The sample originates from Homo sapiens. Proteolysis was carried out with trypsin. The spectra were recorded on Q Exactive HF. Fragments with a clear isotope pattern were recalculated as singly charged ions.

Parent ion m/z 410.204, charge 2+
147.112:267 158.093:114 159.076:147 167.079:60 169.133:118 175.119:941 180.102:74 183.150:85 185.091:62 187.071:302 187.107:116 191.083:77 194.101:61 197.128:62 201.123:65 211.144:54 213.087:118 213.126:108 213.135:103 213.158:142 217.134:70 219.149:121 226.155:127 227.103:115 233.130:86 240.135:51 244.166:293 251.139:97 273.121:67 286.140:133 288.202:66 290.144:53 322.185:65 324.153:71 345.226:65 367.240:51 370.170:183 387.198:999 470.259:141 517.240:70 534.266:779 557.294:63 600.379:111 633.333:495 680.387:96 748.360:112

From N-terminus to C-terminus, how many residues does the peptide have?
The peptide has 7 residues.

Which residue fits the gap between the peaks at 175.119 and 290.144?
The difference is 115.025, which corresponds to aspartate (D), residue mass 115.027.

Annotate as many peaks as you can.
158.09 (y1-NH3), 159.08 (a2), 175.12 (y1), 185.09 (internal PD-CO), 187.07 (b2), 213.09 (internal PD), 273.12 (y2-NH3), 286.14 (b3), 290.14 (y2), 370.17 (y3-NH3), 387.20 (y3), 517.24 (y4-NH3), 534.27 (y4), 633.33 (y5), 748.36 (y6)

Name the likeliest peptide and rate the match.
ADVFPDR [99%]

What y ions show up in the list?
y1, y2, y3, y4, y5 and y6.

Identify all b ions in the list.
b2 and b3.

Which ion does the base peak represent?
The identity of the m/z 387.198 peak is y3: the last 3 residues (PDR), charge 1+.

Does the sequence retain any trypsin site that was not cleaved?
It has none.